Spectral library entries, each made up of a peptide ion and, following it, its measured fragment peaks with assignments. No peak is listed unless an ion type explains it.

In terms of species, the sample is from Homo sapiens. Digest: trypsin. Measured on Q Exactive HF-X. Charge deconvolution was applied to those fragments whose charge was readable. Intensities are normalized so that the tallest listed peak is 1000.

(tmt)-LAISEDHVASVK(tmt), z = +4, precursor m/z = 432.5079
110.071	628 [Imm-H]
209.140	52 [int. HV-CO]
225.099	80 [int. DH-CO]
230.171	430 [tag ion]
237.135	44 [int. HV]
253.094	114 [int. DH]
315.260	140 [a1]
343.255	466 [b1]
352.162	42 [int. DHV]
364.126	46 [int. EDH-H2O]
376.277	1000 [y1]
382.136	60 [int. EDH]
386.297	128 [a2]
414.292	847 [b2]
469.169	178 [int. SEDH]
475.345	105 [y2]
527.377	126 [b3]
562.378	155 [y3]
615.405	39 [y4-H2O]
633.415	327 [y4]
732.484	102 [y5]
743.452	30 [b5]
858.479	361 [b6]
967.543	176 [y7-NH3]
977.527	57 [b7-H2O]
995.537	325 [b7]
1094.606	61 [b8]
1165.644	34 [b9]
1234.666	33 [b10-H2O]
Est. probability: 99%

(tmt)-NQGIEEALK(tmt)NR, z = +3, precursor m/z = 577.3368
102.055	49 [Imm-E]
112.087	32 [Imm-R-NH3]
175.119	111 [y1]
230.171	197 [tag ion]
272.136	25 [y2-NH3]
289.163	24 [y2]
316.219	21 [a1]
344.214	76 [b1]
444.278	25 [a2]
472.272	42 [b2]
529.294	171 [b3]
614.385	32 [a4]
629.395	23 [y3-NH3]
642.378	87 [b4]
830.542	152 [y5]
900.464	69 [b6]
959.585	91 [y6]
971.502	40 [b7]
1088.627	56 [y7]
1201.713	20 [y8]
1258.733	66 [y9]
1369.766	30 [y10-NH3]
1386.794	44 [y10]
1441.844	34 [b9]
1729.999	1000 [precursor]
Est. probability: 99%